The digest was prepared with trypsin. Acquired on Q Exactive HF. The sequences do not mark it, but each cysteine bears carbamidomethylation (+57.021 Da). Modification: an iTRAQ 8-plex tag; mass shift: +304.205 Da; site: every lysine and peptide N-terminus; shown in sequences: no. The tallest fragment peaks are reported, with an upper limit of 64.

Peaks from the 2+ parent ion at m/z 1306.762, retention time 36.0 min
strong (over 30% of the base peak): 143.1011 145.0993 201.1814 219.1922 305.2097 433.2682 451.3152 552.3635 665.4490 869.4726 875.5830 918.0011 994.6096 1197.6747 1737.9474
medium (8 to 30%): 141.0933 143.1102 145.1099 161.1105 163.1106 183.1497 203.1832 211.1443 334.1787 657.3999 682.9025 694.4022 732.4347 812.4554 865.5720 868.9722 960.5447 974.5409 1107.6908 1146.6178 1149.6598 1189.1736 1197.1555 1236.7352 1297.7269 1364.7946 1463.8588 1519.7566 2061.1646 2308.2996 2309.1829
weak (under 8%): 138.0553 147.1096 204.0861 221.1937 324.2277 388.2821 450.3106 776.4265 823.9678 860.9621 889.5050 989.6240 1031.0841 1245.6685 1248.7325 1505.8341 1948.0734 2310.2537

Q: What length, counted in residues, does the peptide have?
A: It contains 14 residues.

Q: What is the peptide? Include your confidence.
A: QKEIEQVCNPIITK, 99%

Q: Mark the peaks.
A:
y1	451.3152
y2	552.3635
y3	665.4490
y5	875.5830
y6	989.6240
y7	1149.6598
y8	1248.7325
y10	1505.8341
b1	433.2682
b2	865.5720
b3	994.6096
b4	1107.6908
b5	1236.7352
b6	1364.7946
b7	1463.8588
b7^2+	732.4347
b8^2+	812.4554
b9	1737.9474
b9^2+	869.4726
b10^2+	918.0011
b11	1948.0734
b11^2+	974.5409
b12	2061.1646
b12^2+	1031.0841
b9-17^2+	860.9621
int(PI-28)	183.1497
int(PI)	211.1443
int(PII)	324.2277
whole tag	305.2097